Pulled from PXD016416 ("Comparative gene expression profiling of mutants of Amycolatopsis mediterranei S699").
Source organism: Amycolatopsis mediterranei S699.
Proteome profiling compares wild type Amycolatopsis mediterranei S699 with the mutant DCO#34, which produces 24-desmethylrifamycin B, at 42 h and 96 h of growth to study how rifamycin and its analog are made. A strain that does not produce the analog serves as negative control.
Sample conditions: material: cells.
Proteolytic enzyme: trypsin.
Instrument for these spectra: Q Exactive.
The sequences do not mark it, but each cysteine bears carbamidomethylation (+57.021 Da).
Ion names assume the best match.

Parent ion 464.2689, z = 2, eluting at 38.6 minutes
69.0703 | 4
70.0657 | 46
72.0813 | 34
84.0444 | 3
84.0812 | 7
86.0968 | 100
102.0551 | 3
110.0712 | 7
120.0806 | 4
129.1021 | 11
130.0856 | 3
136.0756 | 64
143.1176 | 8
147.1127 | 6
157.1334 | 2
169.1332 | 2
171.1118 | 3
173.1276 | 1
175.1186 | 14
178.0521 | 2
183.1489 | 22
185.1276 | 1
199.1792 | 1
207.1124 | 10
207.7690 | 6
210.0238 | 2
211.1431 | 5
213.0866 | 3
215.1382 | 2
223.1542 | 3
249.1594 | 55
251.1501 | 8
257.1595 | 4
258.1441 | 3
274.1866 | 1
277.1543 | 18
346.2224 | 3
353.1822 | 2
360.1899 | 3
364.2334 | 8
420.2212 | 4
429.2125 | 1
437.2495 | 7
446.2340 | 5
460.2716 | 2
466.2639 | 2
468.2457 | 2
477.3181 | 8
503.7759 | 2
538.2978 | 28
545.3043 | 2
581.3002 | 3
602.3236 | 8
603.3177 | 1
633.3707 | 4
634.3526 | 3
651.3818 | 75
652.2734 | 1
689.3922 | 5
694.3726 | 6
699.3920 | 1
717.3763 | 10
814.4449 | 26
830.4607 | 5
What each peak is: 175.1186 y1 | 274.1866 y2 | 437.2495 y3 | 538.2978 y4 | 651.3818 y5 | 814.4449 y6 | 277.1543 b2 | 257.1595 y2-NH3 | 420.2212 y3-NH3 | 633.3707 y5-H2O | 634.3526 y5-NH3 | 249.1594 a2 | 215.1382 internal-LT | 72.0813 Imm-V | 86.0968 Imm-L/I | 136.0756 Imm-Y
Candidate: IYLTYVR
Confidence: 99%
Lower-ranked matches: none close
Mods: none | Elemental formula: C45H70N10O11 | Monoisotopic mass: 926.5226 Da | Precursor mass error: +0.7 ppm | Explained intensity: 63% | Backbone bonds with an ion: 6 of 6 | From protein: Glutamyl-tRNA synthetase (gltX, A0A9R0NXX6) | Species: Amycolatopsis mediterranei | Order not shown by the fragments: none
Another precursor seems to contribute: HLIIPDVGVNGQK (3+), giving 147.1127 y1 | 251.1501 b2 | 364.2334 b3 | 446.2340 y4 | 477.3181 b4 | 545.3043 y5 | 602.3236 y6 | 689.3922 b6